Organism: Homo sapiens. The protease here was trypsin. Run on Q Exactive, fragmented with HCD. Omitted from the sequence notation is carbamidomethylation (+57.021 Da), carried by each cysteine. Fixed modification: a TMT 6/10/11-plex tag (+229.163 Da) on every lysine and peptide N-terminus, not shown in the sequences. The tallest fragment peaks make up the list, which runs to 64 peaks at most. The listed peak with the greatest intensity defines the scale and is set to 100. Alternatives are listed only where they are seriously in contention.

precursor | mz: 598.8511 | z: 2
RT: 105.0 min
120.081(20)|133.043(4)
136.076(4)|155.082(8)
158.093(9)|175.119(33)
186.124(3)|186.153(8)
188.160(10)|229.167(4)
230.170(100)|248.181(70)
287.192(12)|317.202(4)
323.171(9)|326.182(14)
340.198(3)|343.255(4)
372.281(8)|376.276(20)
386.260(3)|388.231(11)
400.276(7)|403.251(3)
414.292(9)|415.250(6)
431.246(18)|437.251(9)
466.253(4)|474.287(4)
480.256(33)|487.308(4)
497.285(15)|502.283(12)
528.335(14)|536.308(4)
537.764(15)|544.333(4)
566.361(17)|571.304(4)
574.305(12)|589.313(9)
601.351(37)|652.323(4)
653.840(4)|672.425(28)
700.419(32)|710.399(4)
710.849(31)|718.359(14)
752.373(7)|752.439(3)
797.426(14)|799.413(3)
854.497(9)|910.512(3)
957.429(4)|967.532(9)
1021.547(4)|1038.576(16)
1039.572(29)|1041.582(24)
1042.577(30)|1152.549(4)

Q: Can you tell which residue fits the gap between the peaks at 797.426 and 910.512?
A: Peak-to-peak difference 113.086; matches leucine or isoleucine (L/I), residue mass 113.084.

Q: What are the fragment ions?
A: [(175.119, "y_1+ +R"), (497.285, "y_5+"), (710.399, "y_8+ +GGV"), (797.426, "y_9+ +S"), (910.512, "y_10+ +L"), (287.192, "b_1+ +G"), (400.276, "b_2+ +L"), (487.308, "b_3+ +S"), (544.333, "b_4+ +G"), (601.351, "b_5+ +G"), (700.419, "b_6+ +V"), (854.497, "b_8+ +PG"), (158.093, "y_1-NH3+"), (326.182, "y_3-NH3+"), (480.256, "y_5-NH3+"), (372.281, "a_2+"), (672.425, "a_6+"), (323.171, "int(PGPA)"), (230.170, "cleaved tag")]

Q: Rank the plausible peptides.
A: GLSGGVPGPAR (secure)